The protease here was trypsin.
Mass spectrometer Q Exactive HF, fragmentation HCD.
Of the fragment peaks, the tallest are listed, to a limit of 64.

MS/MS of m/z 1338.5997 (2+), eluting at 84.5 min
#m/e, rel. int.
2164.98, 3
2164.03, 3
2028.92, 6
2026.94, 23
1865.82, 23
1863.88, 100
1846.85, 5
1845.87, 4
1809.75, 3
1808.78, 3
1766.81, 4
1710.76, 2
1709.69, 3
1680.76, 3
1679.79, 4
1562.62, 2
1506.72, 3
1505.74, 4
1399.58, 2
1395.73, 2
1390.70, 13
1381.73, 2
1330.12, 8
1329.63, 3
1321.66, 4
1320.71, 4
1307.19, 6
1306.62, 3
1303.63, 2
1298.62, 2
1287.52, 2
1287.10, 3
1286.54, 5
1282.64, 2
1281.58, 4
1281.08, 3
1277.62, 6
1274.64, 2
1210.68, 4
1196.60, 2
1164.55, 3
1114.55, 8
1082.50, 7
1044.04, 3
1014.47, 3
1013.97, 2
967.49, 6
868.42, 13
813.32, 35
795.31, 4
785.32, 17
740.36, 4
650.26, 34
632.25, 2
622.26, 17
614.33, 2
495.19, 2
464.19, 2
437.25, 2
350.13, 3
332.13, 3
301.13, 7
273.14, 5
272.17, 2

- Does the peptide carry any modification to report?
  Yes, the following: propionamide on C9.

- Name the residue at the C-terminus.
  The residue is arginine (R).

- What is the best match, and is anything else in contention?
  DFSYHYPSC(+71.04)DLYFVGASSEVYR
Confidence in the match: 90%

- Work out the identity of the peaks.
  int(YH-CO) = 273.14, int(YH) = 301.13, b(3)-H2O = 332.13, b(3) = 350.13, y(3) = 437.25, int(YHY) = 464.19, b(4)-H2O = 495.19, a(5) = 622.26, b(5)-H2O = 632.25, b(5) = 650.26, y(6) = 740.36, a(6) = 785.32, b(6)-H2O = 795.31, b(6) = 813.32, y(8) = 868.42, y(9) = 967.49, y(17)²⁺ = 1013.97, y(17)²⁺ 13C = 1014.47, y(18)²⁺ = 1082.50, y(10) = 1114.55, y(11) = 1277.62, y(21)²⁺ = 1281.08, y(21)²⁺ 13C = 1281.58, y(12) = 1390.70, b(11) = 1399.58, y(13) = 1505.74, b(12) = 1562.62, y(14) = 1679.79, b(13) = 1709.69, y(15) = 1766.81, b(14) = 1808.78, y(16)-H2O = 1845.87, y(16)-NH3 = 1846.85, y(16) = 1863.88, b(15) = 1865.82, y(17) = 2026.94

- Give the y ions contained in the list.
  y3, y6, y8, y9, y10, y11, y12, y13, y14, y15, y16, y17, y18 and y21.

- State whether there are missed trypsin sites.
  The peptide contains none.